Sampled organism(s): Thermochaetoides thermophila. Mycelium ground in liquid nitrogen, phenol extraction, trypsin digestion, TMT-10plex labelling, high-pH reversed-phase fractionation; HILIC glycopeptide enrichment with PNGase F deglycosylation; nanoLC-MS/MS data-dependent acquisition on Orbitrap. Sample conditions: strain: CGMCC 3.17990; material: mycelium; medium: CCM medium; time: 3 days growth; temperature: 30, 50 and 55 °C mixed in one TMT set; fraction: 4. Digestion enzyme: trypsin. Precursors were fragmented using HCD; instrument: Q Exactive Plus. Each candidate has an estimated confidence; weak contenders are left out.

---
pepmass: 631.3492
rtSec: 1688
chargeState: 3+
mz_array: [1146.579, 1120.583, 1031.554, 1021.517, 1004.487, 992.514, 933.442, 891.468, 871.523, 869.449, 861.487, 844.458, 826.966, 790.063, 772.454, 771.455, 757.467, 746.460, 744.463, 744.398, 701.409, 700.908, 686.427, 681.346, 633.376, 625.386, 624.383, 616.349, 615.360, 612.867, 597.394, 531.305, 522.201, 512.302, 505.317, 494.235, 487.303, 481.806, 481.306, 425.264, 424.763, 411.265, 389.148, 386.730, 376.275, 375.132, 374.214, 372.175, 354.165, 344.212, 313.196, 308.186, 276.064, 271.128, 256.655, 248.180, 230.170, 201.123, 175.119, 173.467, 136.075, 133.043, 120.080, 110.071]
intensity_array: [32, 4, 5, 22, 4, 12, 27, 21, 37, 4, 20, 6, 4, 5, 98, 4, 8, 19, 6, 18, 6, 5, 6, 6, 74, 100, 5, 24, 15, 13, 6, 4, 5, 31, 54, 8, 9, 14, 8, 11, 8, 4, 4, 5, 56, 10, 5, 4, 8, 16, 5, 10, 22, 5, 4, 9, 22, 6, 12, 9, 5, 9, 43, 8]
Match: [TMT6plex]-NPALFVC[Carbamidomethyl]DIQEK[TMT6plex], 0.99
Formula: C79[13C]8H140N18[15N]2O24S; Error: -1.1 ppm; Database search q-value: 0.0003; From protein: Isochorismatase-like domain-containing protein (CTHT_0024050, G0S546); Location: 12-23; Residues the ladder does not order: P2-A3
Annotation: immonium F at 120.08, immonium C(cam) at 133.04, tag ion at 230.17, internal C[Carbamidomethyl]D at 276.06, y3-H2O++ at 308.19, b1 at 344.21, internal VC[Carbamidomethyl]D at 375.13, y1 at 376.28, internal C[Carbamidomethyl]DI at 389.15, y2-H2O at 487.30, y2 at 505.32, b3 at 512.30, internal FVC[Carbamidomethyl]D at 522.20, a4 at 597.39, y3-H2O at 615.36, y3-NH3 at 616.35, b4 at 625.39, y3 at 633.38, a5 at 744.46, y4 at 746.46, b5 at 772.45, y5-NH3 at 844.46, y5 at 861.49, b6 at 871.52, y6-NH3 at 1004.49, y6 at 1021.52, b7 at 1031.55, y7 at 1120.58, b8 at 1146.58